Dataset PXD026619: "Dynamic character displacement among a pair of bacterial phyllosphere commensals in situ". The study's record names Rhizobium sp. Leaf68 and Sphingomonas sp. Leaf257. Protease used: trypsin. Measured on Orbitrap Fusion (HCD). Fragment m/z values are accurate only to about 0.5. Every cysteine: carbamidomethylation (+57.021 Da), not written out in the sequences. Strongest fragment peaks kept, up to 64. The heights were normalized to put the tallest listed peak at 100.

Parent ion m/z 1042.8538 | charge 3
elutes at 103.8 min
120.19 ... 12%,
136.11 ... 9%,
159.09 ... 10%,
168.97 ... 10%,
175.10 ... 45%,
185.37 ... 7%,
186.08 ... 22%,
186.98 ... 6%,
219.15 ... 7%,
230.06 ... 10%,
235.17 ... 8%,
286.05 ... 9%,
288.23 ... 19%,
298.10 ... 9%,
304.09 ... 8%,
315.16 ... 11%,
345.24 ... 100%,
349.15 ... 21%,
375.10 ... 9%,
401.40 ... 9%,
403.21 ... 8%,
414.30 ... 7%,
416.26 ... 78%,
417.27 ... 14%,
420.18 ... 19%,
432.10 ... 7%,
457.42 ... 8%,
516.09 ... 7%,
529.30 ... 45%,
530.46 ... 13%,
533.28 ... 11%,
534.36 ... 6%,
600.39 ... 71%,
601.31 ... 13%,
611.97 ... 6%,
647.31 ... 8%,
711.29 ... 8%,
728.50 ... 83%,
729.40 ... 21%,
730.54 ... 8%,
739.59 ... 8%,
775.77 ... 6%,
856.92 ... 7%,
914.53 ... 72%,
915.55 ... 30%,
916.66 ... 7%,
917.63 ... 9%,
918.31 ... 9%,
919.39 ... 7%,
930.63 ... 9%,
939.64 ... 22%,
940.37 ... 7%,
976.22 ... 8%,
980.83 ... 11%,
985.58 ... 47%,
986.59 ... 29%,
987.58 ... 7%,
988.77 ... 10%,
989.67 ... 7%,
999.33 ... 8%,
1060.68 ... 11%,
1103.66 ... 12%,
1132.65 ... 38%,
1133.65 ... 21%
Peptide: ANYALNNRADFLNDSDTVFAWQALAGIR
Certainty: secure
Alternative assignments: none
Precursor mass error: +2.5 ppm; Share of listed intensity explained: 75%; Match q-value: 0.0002; Residues whose order the peaks leave open: A1-N2, N7-D10, F11-N13, D14-V18
What each peak is:
* 120.19 = imm. F
* 136.11 = imm. Y
* 159.09 = imm. W
* 168.97 = b2-NH3+
* 175.10 = y1+
* 186.08 = b2+
* 288.23 = y2+
* 345.24 = y3+
* 349.15 = b3+
* 403.21 = b4-NH3+
* 416.26 = y4+
* 417.27 = y4+ isotope
* 420.18 = b4+
* 529.30 = y5+
* 530.46 = y5+ isotope
* 533.28 = b5+
* 600.39 = y6+
* 601.31 = y6+ isotope
* 647.31 = b6+
* 728.50 = y7+
* 729.40 = y7+ isotope
* 739.59 = b13++
* 914.53 = y8+
* 915.55 = y8+ isotope
* 985.58 = y9+
* 986.59 = y9+ isotope
* 1103.66 = b10+
* 1132.65 = y10+
* 1133.65 = y10+ isotope